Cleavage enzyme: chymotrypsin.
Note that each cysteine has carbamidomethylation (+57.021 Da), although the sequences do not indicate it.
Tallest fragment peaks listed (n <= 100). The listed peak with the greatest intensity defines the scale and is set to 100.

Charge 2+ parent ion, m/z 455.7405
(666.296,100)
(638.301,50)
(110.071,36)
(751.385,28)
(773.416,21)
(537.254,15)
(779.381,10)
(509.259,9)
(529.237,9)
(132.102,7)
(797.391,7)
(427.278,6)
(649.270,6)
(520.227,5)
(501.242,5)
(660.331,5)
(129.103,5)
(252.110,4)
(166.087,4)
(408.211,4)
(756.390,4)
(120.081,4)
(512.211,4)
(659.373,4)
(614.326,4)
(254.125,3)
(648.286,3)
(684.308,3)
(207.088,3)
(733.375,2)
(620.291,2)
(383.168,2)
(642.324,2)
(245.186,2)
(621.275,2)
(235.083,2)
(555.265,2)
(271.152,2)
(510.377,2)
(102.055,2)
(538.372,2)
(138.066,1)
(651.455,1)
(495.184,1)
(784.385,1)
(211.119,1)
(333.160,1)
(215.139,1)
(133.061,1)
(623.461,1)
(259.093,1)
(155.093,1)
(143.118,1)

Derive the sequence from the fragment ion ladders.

The precursor's neutral mass is 909.466 Da, given m/z 455.7405 and charge 2+.

The y ladder begins at 19.018 (water plus a proton) and is read from the C-terminus:
y1 132.102: +113.084 = L/I
y2 245.186: +113.084 = L/I
y? 659.373: +414.187 = an open gap
y? 773.416: +114.043 = N
Step from the last y ion to MH+: 137.06 = H

With a proton (1.007) as the starting point, the b ladder from the N-terminus reads:
b2 252.110: +251.103 = perhaps H + N (order unknown)
b3 408.211: +156.101 = R
b4 537.254: +129.043 = E
b5 666.296: +129.042 = E
b6 779.381: +113.085 = L/I
Remaining mass between the last b ion and MH+ - H2O: 113.08 = L/I

The matching sequence is HNREEIL, which has a calculated mass of 909.467 Da. Telling L from I takes more than these masses.

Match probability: 99%
Peaks accounted for: 132.102: y1; 245.186: y2; 659.373: y5; 773.416: y6; 252.110: b2; 408.211: b3; 537.254: b4; 666.296: b5; 779.381: b6; 756.390: y6-NH3; 235.083: b2-NH3; 520.227: b4-NH3; 648.286: b5-H2O; 649.270: b5-NH3; 509.259: a4; 638.301: a5; 751.385: a6; 259.093: int(EE); 271.152: int(NR); 529.237: int(NREE); 102.055: imm. E; 110.071: imm. H